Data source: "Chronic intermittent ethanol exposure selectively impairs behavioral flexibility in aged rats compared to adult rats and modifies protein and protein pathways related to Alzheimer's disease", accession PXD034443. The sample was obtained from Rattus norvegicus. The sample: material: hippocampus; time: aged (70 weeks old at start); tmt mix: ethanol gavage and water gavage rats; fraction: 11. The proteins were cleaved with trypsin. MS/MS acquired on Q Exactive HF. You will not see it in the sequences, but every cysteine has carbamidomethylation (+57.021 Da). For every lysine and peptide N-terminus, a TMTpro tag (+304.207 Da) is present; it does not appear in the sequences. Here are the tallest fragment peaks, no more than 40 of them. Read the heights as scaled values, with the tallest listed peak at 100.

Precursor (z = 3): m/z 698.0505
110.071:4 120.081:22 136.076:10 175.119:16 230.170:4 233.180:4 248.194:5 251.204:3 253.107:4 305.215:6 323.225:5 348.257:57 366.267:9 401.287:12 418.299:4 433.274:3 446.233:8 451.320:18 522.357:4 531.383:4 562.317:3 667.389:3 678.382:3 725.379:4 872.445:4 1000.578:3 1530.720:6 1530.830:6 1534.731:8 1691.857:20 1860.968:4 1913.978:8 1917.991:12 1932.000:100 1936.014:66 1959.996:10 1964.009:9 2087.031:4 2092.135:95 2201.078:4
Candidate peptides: {"QEYFVVAATLQDIIR with a sodium ion in place of a proton (+21.982 Da) (unlocalised)": "low, 40%"}
Ion assignments: 120.081: imm(F), 136.076: imm(Y), 175.119: y1, 305.215: cleaved tag, 401.287: y3, 433.274: b1, 562.317: b2, 725.379: b3, 872.445: b4, 1530.830: y13, 1691.857: b12, 2092.135: prec